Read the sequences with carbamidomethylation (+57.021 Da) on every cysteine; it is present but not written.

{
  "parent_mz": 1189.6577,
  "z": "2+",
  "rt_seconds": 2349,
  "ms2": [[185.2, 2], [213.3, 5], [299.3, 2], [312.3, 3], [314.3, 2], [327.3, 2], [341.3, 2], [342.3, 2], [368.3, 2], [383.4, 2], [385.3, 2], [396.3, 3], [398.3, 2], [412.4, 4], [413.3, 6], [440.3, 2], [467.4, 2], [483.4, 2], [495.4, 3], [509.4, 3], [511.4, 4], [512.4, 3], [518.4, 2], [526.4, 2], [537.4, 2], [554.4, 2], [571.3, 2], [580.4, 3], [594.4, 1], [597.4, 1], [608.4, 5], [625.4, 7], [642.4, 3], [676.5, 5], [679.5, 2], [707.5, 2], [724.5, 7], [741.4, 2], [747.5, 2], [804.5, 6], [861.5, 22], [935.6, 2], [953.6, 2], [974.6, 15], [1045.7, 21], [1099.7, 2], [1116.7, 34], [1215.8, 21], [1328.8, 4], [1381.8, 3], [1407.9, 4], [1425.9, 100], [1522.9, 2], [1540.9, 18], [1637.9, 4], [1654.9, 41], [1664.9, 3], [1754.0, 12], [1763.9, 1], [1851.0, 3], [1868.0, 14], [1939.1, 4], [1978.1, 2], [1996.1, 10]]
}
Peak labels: 518.4: y4, 676.5: y6, 747.5: y7, 804.5: y8, 861.5: y9, 974.6: y10, 1045.7: y11, 1116.7: y12, 1215.8: y13, 1328.8: y14, 1425.9: y15, 1540.9: y16, 1654.9: y17, 1754.0: y18, 1868.0: y19, 1939.1: y20, 1996.1: y21, 213.3: b2, 312.3: b3, 383.4: b4, 440.3: b5, 511.4: b6, 625.4: b7, 724.5: b8, 953.6: b10, 1099.7: y12-17, 1407.9: y15-18, 1522.9: y16-18, 1637.9: y17-17, 1851.0: y19-17, 608.4: b7-17, 707.5: b8-17, 935.6: b10-18, 185.2: a2, 412.4: a5
Sequences that fit:
1. VIVAGANVNDPIVAALGGAGTTIER	firm
Elemental formula: C103H176N30O34
Error: +1.8 ppm
Share of listed intensity explained: 86%
Bonds covered: 19 of 24
Residues the ladder does not order: V1-I2, G20-T21, T22-R25

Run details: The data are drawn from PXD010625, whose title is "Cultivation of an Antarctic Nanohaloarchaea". Sample conditions: run type: fraction series; organism: Candidatus Nanohaloarchaeum antarcticus with Halorubrum lacusprofundi (enrichment co-culture); material: cells (whole cell protein extract); extract: SDS-PAGE gel slice, in-gel trypsin digest; fraction: gel slice below 52 kDa. The proteins were cleaved with trypsin. The instrument used was Orbitrap Fusion Lumos. Expect fragment mass errors of up to 0.5 m/z.